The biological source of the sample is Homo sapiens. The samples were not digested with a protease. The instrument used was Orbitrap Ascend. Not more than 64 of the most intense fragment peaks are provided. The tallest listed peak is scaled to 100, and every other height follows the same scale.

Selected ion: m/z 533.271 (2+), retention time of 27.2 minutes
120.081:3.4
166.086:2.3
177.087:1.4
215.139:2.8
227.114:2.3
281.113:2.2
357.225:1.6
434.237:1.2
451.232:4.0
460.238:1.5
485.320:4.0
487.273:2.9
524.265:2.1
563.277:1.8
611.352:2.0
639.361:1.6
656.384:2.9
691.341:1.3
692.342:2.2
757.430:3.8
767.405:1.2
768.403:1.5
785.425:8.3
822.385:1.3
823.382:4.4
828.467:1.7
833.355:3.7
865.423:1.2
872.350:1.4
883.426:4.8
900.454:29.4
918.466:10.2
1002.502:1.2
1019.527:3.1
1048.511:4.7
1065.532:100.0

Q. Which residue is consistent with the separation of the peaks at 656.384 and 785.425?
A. The gap comes to 129.041. The residue that fits is glutamate (E), residue mass 129.043.

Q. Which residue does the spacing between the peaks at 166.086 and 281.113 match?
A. The difference is 115.027, which corresponds to aspartate (D), residue mass 115.027.

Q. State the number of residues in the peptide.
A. It contains 9 residues.

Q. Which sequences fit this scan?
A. SRIKGNEDF
Confidence: confident, 99%
Not ruled out: none

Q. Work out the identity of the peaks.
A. 1065.532 precursor, 900.454 b8, 785.425 b7, 883.426 b8-NH3, 485.320 b4, 757.430 a7, 120.081 Imm-F, 656.384 b6, 166.086 y1, 227.114 b2-NH3, 281.113 y2, 524.265 precursor-H2O 2+, 357.225 b3, 639.361 b6-NH3, 768.403 b7-NH3